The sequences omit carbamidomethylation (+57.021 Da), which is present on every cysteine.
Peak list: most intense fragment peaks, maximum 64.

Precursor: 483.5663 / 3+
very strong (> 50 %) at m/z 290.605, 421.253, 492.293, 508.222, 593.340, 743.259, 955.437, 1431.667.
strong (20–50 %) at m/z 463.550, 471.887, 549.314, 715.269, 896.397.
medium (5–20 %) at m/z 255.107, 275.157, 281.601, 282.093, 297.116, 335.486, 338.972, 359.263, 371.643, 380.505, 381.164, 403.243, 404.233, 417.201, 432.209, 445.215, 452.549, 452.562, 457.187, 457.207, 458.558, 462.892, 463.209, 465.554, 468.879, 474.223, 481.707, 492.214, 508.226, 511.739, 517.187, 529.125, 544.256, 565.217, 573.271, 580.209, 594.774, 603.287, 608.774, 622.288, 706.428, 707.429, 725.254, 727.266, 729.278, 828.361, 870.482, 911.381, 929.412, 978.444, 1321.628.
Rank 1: QANIDYLTAFVR plus a calcium ion in place of two protons (+37.947 Da), site not determined [probable, 90%]
Precursor neutral mass: 1447.677 Da
Annotation: 297.12: b3-NH3; 403.24: y3-H2O; 404.23: y3-NH3; 417.20: y10(3+); 421.25: y3; 492.29: y4; 511.74: y8(2+); 580.21: b5; 593.34: y5; 706.43: y6; 715.27: a6; 725.25: b6-H2O; 743.26: b6

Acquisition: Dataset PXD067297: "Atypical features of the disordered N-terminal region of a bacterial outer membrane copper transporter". Sample: Caulobacter vibrioides NA1000. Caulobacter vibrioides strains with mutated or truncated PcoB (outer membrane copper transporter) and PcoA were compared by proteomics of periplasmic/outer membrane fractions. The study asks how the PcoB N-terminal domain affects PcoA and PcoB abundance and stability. Sample details: strain: NA1000; medium: PYE. Digestion was done with trypsin. Run on timsTOF Pro.